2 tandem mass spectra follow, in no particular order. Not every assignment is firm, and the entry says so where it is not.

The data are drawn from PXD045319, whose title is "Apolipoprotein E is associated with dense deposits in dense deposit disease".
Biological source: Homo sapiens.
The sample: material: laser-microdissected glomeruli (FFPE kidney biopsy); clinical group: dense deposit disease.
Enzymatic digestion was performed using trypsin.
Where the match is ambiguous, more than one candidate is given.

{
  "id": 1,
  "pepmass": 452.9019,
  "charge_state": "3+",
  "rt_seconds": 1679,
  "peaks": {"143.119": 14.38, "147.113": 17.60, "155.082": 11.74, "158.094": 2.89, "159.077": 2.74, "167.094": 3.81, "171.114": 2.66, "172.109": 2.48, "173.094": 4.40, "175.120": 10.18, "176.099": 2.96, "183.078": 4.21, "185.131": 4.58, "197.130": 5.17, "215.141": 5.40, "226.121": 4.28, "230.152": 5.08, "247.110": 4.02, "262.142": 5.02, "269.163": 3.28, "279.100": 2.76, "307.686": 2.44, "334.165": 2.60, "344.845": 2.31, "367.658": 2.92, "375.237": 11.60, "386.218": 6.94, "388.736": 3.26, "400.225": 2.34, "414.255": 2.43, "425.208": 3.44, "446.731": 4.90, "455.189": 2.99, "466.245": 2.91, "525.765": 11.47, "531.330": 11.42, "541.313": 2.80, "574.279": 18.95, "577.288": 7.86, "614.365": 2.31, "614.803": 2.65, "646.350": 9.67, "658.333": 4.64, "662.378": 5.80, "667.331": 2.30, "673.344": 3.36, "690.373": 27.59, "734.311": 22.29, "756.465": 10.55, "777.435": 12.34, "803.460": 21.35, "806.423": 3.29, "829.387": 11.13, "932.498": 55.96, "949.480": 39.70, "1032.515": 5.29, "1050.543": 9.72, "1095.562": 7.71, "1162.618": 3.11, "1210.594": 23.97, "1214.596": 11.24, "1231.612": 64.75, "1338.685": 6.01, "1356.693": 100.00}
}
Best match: H[Carbamidomethyl]RPELIEYDK
ID confidence: 0.75
Runners-up: [Carbamidomethyl]-HRPELIEYDK, probability 0.10
The site of the modification is ambiguous.
Fragment matches, taking the likeliest candidate: 147.11 = y1, 167.09 = a1, 176.10 = b2++, 262.14 = y2, 334.17 = y5++, 425.21 = y3, 577.29 = b4, 662.38 = a5, 667.33 = y5, 673.34 = b5-NH3, 690.37 = b5, 803.46 = b6, 932.50 = b7, 1095.56 = b8, 1162.62 = y9, 1210.59 = b9, 1356.69 = parent

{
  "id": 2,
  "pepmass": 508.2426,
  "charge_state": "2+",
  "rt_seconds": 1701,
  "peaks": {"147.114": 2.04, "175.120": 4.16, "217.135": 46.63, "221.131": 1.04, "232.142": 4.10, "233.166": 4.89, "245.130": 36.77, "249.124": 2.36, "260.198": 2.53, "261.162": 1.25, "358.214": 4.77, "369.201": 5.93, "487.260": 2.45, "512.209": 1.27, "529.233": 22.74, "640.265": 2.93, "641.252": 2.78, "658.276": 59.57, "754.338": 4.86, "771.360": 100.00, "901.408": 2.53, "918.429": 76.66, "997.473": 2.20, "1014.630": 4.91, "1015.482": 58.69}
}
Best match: PFIEC[Carbamidomethyl]HGR
ID confidence: 0.50
Runners-up: PFLEC[Carbamidomethyl]HGR, probability 0.50
The I/L forms fit the peaks equally well.
Fragment matches, taking the likeliest candidate: 175.12 = y1, 217.14 = a2, 232.14 = y2, 233.17 = int(FI-CO), 245.13 = b2, 261.16 = int(FI), 358.21 = b3, 369.20 = y3, 487.26 = b4, 512.21 = y4-NH3, 529.23 = y4, 640.27 = y5-H2O, 641.25 = y5-NH3, 658.28 = y5, 754.34 = y6-NH3, 771.36 = y6, 901.41 = y7-NH3, 918.43 = y7, 1015.48 = parent